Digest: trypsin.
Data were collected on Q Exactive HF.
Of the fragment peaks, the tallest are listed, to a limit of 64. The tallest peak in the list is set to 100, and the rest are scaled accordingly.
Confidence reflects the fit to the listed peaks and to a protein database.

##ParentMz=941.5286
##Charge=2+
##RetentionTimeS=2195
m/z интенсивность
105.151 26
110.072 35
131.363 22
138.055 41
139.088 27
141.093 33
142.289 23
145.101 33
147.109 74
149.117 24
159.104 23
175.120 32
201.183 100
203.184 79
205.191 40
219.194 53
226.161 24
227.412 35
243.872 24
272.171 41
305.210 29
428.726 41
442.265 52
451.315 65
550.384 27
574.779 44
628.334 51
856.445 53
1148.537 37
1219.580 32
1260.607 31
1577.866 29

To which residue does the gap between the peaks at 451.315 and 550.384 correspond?
Spacing 99.069 -> valine (V), residue mass 99.068.

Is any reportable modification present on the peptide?
Yes, it is modified: an iTRAQ 8-plex tag on the N-terminus and an iTRAQ 8-plex tag on K11.

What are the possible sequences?
(itraq8)-HGEIDYEAIVK(itraq8) - 99%

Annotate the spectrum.
451.315 -> y(1)+, 550.384 -> y(2)+, 442.265 -> b(1)+, 628.334 -> b(3)+, 856.445 -> b(5)+, 428.726 -> b(5)++, 1148.537 -> b(7)+, 574.779 -> b(7)++, 1219.580 -> b(8)+, 110.072 -> imm. H, 305.210 -> tag ion

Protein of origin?
Proteasome 26S subunit, ATPase 6 (PSMC6, A0A8C2PIN2), residues 386 to 396.